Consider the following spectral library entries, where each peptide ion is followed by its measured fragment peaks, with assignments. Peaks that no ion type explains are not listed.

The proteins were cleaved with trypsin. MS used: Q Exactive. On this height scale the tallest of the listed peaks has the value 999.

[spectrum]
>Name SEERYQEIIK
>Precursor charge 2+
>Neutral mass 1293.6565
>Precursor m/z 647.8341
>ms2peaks
129.102[999] y1-H2O, 130.086[361] y1-NH3, 136.076[188] Imm-Y, 147.113[485] y1, 189.087[120] a2
217.082[152] b2, 242.184[53] y2-H2O, 260.197[210] y2, 461.699[60] b7^2, 502.226[71] b4
793.340[148] b6, 894.394[186] a7, 922.389[978] b7, 1007.481[126] a8, 1035.474[355] b8
1120.564[161] a9, 1148.556[97] b9
Confidence: almost certain

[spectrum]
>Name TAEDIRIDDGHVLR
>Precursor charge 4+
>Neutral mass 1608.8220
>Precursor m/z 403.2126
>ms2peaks
145.097[778] a2, 155.081[136] b2-H2O, 158.092[84] y1-NH3, 167.093[110] int(GH-CO), 173.092[479] b2
175.119[630] y1, 195.088[218] int(GH), 201.088[87] int(AE), 262.669[359] y4^2, 271.175[121] y2-NH3
288.203[498] y2, 291.179[249] y5^2, 348.693[83] y6^2, 387.271[999] y3, 398.563[108] y10^3
498.303[220] int(DIRI), 524.330[123] y4, 581.352[308] y5, 597.341[307] y10^2, 654.854[124] y11^2
696.378[104] y6, 811.406[81] y7
Confidence: almost certain